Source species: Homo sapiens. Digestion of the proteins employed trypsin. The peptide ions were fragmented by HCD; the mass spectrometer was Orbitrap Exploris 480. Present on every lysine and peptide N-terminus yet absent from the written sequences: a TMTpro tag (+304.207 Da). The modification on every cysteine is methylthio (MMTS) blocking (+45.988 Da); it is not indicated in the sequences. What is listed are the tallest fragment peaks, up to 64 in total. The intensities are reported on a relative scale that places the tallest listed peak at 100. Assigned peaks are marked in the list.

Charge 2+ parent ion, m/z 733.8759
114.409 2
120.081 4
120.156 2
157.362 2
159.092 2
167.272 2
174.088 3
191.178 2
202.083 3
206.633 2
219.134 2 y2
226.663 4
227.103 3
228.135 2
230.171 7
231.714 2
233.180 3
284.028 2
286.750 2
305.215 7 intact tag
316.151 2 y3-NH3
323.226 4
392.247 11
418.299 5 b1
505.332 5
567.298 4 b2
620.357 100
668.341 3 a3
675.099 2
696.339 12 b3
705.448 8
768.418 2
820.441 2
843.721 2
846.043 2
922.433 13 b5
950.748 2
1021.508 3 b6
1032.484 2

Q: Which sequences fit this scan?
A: LCEPEVLNSL - near certain

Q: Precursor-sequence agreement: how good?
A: Theory gives m/z 733.8813; the error is then -7.4 ppm.

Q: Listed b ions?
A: b1, b2, b3, b5 and b6.

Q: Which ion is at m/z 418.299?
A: m/z 418.299 is due to b1, that is, the first residue (L), charge 1+.